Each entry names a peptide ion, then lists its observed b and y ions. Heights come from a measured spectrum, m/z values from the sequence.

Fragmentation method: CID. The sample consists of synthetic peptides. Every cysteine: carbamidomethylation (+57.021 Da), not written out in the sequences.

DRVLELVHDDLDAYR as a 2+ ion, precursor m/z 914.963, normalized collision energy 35
409.219 28 y3+
484.288 1 b4+
524.246 2 y4+
596.801 4 b10++
613.330 8 b5+
637.330 34 y5+
710.857 4 b12++
726.414 3 b6+
729.865 1 y12++
746.376 4 b13++
752.357 33 y6+
779.399 1 y13++
825.483 9 b7+
827.907 3 b14++
857.450 100 y14++
867.384 6 y7+
962.542 8 b8+
1004.443 8 y8+
1077.569 35 b9+
1103.512 6 y9+
1192.596 35 b10+
1216.596 10 y10+
1305.680 6 b11+
1345.638 1 y11+
1420.707 28 b12+
1458.722 2 y12+
1557.791 2 y13+
1654.807 4 b14+

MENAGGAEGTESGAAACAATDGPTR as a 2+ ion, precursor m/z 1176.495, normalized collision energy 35
373.219 6 y3+
375.133 1 b3+
430.241 85 y4+
446.170 5 b4+
503.192 3 b5+
545.268 17 y5+
560.213 2 b6+
609.780 4 y13++
631.250 6 b7+
646.315 53 y6+
717.353 53 y7+
760.293 17 b8+
768.341 2 y16++
788.390 62 y8+
817.315 4 b9+
861.373 2 y18++
896.892 2 y19++
918.362 8 b10+
925.403 9 y20++
948.420 96 y9+
953.913 25 y21++
989.432 13 y22++
1019.457 100 y10+
1046.453 36 y23++
1047.405 31 b11+
1090.495 90 y11+
1134.437 20 b12+
1161.532 15 y12+
1191.458 4 b13+
1218.553 58 y13+
1262.495 25 b14+
1305.585 86 y14+
1333.532 19 b15+
1404.570 34 b16+
1434.628 40 y15+
1535.675 17 y16+
1564.600 13 b17+
1592.697 78 y17+
1635.637 14 b18+
1706.674 19 b19+
1721.740 39 y18+
1792.777 12 y19+
1807.722 7 b20+
1849.798 11 y20+
1906.820 26 y21+
1922.749 36 b21+
1977.857 3 y22+
1979.771 6 b22+

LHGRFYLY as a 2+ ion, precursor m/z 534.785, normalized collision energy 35
182.081 11 y1+
251.150 35 b2+
295.165 10 y2+
308.172 1 b3+
387.706 26 b6++
444.248 88 b7++
464.273 3 b4+
478.243 100 y7++
611.341 3 b5+
761.398 2 y5+
774.405 20 b6+
818.420 72 y6+
887.489 21 b7+
955.478 1 y7+

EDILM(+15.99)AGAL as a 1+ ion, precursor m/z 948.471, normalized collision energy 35
478.233 9 y5+
591.317 8 y6+
618.280 13 b5+
689.317 16 b6+
704.401 6 y7+
746.339 13 b7+
817.376 100 b8+

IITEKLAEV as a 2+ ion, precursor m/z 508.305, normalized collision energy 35
227.175 27 b2+
247.129 3 y2+
318.166 2 y3+
328.223 3 b3+
395.221 4 y7++
431.250 2 y4+
449.766 13 b8++
457.266 2 b4+
559.345 3 y5+
585.361 2 b5+
688.388 5 y6+
698.445 3 b6+
769.482 11 b7+
789.435 100 y7+
898.524 14 b8+
902.519 2 y8+

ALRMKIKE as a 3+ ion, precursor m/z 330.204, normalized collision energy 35
148.060 13 y1+
171.118 4 b3++
185.128 10 b2+
195.123 5 y3++
236.639 4 b4++
259.171 3 y4++
276.155 10 y2+
300.686 8 b5++
324.691 100 y5++
341.230 11 b3+
357.228 8 b6++
389.239 21 y3+
402.742 54 y6++
421.276 51 b7++
459.284 48 y7++
472.270 9 b4+
517.334 4 y4+
600.365 9 b5+
713.449 4 b6+

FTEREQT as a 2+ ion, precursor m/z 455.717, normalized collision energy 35
249.123 53 b2+
377.167 7 y3+
378.166 33 b3+
382.183 23 y6++
396.188 100 b6++
533.268 13 y4+
534.267 13 b4+
662.310 97 y5+
663.310 47 b5+
763.358 23 y6+
791.368 57 b6+

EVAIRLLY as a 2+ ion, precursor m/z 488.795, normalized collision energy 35
182.081 100 y1+
229.118 11 b2+
295.165 18 y2+
300.155 4 b3+
339.221 11 y5++
374.739 25 y6++
398.258 20 b7++
408.249 9 y3+
413.239 7 b4+
424.274 4 y7++
564.350 55 y4+
569.341 4 b5+
677.434 14 y5+
682.425 5 b6+
748.472 41 y6+
795.509 36 b7+

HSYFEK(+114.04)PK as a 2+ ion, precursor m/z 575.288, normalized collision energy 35
225.098 44 b2+
244.166 21 y2+
388.162 11 b3+
453.709 2 b6++
486.303 34 y3+
502.235 5 b7++
506.759 6 y7++
535.230 9 b4+
615.346 16 y4+
664.273 22 b5+
762.414 42 y5+
906.410 39 b6+
925.478 100 y6+
1003.463 3 b7+
1012.510 72 y7+

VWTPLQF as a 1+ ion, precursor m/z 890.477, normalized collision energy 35
294.145 7 y2+
504.282 100 y4+
597.340 7 b5+
605.329 32 y5+
725.398 37 b6+

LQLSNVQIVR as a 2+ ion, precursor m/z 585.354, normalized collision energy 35
175.119 4 y1+
242.150 34 b2+
274.187 11 y2+
355.234 14 b3+
387.271 12 y3+
442.266 3 b4+
464.782 4 y8++
515.330 28 y4+
528.812 8 y9++
556.309 10 b5+
614.398 10 y5+
655.377 8 b6+
728.441 13 y6+
783.436 5 b7+
815.473 50 y7+
896.520 17 b8+
928.557 100 y8+
995.588 9 b9+

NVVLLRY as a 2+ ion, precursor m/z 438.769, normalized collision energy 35
182.081 11 y1+
214.119 36 b2+
313.187 21 b3+
338.182 5 y2+
348.232 10 b6++
381.747 3 y6++
426.271 9 b4+
451.266 13 y3+
539.355 3 b5+
564.350 32 y4+
663.419 100 y5+
695.456 21 b6+